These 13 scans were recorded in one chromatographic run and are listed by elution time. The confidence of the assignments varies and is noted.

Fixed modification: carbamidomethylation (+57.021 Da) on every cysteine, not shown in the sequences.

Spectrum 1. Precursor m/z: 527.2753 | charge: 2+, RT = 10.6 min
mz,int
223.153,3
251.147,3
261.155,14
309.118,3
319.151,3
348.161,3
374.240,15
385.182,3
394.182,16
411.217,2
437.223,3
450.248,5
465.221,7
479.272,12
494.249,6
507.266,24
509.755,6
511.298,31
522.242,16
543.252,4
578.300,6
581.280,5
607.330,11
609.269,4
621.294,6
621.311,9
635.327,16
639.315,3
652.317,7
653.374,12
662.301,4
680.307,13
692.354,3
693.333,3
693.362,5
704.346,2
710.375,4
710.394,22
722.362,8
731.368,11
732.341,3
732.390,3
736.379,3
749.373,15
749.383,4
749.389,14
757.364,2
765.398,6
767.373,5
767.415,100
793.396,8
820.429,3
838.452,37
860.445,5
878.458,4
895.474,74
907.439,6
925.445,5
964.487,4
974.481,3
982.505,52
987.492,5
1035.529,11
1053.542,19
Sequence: unidentified
Neutral mass: 1052.536 Da

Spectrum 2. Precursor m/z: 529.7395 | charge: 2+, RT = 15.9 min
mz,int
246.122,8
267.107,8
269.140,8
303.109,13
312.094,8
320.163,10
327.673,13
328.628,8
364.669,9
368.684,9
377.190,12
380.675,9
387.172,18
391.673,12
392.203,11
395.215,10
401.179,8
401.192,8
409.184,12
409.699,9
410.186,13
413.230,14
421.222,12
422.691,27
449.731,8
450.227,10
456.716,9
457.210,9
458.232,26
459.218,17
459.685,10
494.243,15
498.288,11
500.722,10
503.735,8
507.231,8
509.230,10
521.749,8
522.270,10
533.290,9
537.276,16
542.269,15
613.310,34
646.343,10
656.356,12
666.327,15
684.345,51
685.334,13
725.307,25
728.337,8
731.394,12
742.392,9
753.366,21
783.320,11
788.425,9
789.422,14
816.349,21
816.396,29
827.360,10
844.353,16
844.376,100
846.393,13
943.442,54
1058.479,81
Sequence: unknown
Neutral mass: 1057.464 Da

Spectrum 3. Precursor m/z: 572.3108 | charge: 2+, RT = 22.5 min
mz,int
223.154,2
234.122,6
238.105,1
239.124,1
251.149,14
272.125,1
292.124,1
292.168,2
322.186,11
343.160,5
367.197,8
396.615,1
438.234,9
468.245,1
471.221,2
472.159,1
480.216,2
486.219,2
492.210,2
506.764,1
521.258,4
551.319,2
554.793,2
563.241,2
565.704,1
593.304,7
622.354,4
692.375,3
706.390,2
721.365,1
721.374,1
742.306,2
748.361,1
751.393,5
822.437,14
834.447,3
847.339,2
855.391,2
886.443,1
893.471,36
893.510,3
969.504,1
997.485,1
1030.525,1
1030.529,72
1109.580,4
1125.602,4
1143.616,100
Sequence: not identified
Neutral mass: 1142.607 Da

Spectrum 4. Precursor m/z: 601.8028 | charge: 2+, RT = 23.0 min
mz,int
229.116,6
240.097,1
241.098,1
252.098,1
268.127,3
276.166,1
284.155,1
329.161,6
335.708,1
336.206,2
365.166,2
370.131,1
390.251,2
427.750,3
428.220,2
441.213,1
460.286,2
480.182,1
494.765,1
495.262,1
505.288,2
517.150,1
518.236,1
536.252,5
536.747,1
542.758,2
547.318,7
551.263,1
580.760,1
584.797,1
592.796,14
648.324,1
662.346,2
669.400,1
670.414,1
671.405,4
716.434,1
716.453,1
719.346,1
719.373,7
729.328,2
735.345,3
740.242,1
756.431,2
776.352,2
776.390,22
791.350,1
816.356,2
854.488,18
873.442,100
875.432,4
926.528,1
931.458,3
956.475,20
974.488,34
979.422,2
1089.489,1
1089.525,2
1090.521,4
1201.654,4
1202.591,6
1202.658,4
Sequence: no reliable match
Neutral mass: 1201.591 Da

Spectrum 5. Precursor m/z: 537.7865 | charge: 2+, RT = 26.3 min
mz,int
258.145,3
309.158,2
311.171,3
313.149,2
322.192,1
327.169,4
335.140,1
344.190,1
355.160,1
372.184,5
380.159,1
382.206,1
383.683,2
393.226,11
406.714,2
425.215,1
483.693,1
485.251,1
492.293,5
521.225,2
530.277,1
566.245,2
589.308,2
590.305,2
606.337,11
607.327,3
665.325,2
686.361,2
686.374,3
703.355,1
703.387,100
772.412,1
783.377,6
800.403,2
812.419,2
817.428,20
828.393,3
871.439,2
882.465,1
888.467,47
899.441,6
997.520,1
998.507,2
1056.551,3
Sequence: unassigned
Neutral mass: 1073.558 Da

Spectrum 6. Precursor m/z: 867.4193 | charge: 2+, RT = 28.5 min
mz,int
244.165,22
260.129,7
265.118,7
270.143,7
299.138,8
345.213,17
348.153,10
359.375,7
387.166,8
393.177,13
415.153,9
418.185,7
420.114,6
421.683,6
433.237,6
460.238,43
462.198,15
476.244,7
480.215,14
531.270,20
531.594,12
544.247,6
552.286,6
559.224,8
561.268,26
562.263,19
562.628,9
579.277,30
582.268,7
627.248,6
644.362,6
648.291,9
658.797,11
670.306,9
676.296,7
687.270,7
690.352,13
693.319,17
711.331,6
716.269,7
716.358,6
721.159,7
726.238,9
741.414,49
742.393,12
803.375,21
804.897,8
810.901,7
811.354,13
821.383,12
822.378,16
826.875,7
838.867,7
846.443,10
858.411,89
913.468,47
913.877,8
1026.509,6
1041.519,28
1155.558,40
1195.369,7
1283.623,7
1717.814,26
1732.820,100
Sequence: no confident match
Neutral mass: 1732.824 Da
Some peaks fit a peptide that may have been co-isolated: GAYTSVNQGDPLANTPK [z=2] - 244.165 (y2), 345.213 (y3), 393.177 (b4), 579.277 (b6), 693.319 (b7), 821.383 (b8)

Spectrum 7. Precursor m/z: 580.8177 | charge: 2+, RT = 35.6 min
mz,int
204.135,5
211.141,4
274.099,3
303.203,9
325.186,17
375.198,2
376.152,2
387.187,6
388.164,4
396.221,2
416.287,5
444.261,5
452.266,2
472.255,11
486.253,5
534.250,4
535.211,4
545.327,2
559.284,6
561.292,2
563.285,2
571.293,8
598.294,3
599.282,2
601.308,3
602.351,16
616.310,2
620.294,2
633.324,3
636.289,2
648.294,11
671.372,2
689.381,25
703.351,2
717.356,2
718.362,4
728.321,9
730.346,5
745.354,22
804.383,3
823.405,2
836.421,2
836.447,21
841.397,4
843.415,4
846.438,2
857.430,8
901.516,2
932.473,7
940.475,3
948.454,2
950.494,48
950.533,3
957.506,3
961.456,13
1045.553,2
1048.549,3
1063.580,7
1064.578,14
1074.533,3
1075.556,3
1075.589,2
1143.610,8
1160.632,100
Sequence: unidentified
Neutral mass: 1159.621 Da

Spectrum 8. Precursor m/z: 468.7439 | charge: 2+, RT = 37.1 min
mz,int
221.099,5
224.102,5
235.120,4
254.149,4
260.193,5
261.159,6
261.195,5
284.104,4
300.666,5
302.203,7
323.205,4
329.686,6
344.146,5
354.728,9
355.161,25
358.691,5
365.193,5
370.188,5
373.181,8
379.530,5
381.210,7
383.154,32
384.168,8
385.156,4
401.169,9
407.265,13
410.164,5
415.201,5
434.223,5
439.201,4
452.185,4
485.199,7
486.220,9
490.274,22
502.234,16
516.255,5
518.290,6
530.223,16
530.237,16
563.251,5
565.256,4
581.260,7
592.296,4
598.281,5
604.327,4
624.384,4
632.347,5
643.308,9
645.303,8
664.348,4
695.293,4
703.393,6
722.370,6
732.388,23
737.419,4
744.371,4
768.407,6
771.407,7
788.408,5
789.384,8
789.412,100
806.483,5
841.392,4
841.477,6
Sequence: no peptide assigned
Neutral mass: 935.473 Da

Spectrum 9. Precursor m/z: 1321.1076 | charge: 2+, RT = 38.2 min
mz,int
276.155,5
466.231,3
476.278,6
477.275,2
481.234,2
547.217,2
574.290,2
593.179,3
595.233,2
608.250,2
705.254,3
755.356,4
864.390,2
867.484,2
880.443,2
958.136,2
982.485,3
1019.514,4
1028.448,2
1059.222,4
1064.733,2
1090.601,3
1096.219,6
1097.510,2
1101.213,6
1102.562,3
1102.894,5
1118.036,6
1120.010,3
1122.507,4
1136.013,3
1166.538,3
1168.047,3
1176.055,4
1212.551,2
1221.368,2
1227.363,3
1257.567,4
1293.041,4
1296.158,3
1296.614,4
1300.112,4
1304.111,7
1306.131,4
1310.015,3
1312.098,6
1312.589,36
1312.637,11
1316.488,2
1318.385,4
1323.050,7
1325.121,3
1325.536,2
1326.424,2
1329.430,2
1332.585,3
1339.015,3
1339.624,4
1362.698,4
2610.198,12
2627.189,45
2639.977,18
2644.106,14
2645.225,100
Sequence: unknown
Neutral mass: 2640.201 Da

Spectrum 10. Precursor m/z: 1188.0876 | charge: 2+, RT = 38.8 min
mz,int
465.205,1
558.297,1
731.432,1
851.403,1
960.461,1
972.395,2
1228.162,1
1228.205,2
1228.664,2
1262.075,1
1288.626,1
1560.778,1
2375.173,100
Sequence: TGVTVYGHANGETIEDTIAEAVK (tentative)
Neutral mass: 2374.161 Da
Ions assigned: 731.432 (y7), 1560.778 (y15), 2375.173 (precursor)

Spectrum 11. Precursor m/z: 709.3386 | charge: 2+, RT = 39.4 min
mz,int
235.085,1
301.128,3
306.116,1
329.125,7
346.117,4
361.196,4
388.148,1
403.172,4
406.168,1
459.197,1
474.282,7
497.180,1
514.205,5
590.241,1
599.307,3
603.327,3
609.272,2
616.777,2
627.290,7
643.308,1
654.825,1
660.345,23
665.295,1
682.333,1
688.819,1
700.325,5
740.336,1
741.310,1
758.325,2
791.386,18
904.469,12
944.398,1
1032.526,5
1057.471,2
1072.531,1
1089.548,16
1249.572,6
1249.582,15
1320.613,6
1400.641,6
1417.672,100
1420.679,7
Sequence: unknown
Neutral mass: 1416.663 Da

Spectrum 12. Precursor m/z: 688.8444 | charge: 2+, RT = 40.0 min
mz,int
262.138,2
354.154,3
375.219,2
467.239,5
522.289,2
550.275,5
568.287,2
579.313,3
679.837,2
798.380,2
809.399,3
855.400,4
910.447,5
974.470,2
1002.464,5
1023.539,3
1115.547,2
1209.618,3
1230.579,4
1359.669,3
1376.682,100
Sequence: (ac)-MSTNRIEGAIDK (fair)
Neutral mass: 1375.674 Da
Ions assigned: 262.138 (y2), 375.219 (y3), 679.837 (precursor-H2O^2), 974.470 (a9), 1002.464 (b9), 1115.547 (b10), 1230.579 (b11), 1376.682 (precursor)

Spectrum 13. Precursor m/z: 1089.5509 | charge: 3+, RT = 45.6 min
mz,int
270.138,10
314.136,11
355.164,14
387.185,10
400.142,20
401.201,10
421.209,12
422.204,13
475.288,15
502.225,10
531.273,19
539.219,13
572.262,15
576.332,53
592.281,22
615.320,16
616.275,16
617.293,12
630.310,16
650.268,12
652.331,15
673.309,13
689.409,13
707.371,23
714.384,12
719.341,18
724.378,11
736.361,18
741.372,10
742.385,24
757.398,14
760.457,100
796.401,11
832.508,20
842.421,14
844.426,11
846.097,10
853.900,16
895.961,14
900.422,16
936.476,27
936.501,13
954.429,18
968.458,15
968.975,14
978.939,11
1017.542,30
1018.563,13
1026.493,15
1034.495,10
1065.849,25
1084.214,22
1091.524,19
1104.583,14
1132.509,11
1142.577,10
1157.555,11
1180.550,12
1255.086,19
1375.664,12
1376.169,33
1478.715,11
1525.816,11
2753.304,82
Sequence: unassigned
Neutral mass: 3265.631 Da
Some peaks fit a peptide that may have been co-isolated: APDAATTLTLDAYATQTQTGGLSDAAALTNTLK [z=3] - 355.164 (b4), 475.288 (y4), 576.332 (y5), 760.457 (y7), 842.421 (b9), 1104.583 (y11)

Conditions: The sample originates from Caulobacter vibrioides NA1000. Sample details: strain: NA1000; material: whole cells. The protein sample was treated with trypsin for digestion. Acquisition instrument: timsTOF Pro.